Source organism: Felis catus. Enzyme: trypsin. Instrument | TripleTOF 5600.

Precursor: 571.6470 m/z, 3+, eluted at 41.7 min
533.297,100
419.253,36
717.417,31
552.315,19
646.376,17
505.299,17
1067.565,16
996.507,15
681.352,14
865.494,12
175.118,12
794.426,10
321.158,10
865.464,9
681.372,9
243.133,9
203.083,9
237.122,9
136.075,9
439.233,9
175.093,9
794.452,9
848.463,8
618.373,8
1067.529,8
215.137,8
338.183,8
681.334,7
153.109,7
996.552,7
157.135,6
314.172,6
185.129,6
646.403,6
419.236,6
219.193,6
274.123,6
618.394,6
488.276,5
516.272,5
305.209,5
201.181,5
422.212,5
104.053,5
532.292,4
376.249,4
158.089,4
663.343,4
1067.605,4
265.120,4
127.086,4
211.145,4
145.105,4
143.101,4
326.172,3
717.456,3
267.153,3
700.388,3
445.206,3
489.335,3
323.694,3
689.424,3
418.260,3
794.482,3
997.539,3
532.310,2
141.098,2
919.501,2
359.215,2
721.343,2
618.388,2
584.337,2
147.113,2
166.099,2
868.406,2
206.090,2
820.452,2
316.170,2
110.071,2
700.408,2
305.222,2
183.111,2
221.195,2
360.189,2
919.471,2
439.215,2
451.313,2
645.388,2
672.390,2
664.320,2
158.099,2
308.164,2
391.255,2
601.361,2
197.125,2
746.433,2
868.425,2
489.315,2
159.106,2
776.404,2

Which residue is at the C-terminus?
Arginine, symbol R.

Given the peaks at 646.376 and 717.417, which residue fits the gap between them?
gap=71.041; residue=alanine (A); residue mass=71.037

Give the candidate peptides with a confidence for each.
1) (+304.21)-NNIAMALELTYR 99%

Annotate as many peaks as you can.
imm(M) 104.053; imm(Y) 136.075; internal IA-CO 157.135; y1-NH3 158.089; y1 175.118; internal IA 185.129; internal AM 203.083; internal LT 215.137; internal TY-CO 237.122; internal LE 243.133; internal TY 265.120; internal AMA 274.123; internal ALE 314.172; internal IAM 316.170; y2-NH3 321.158; y2 338.183; a1 391.255; b1 419.253; y3 439.233; a2 505.299; b2-NH3 516.272; b2 533.297; y4 552.315; a3 618.388; b3 646.376; y5-H2O 663.343; y5-NH3 664.320; y5 681.352; a4 689.424; b4-NH3 700.388; b4 717.417; y6 794.452; b5 848.463; y7 865.464; b6 919.501; y8 996.507; y9 1067.565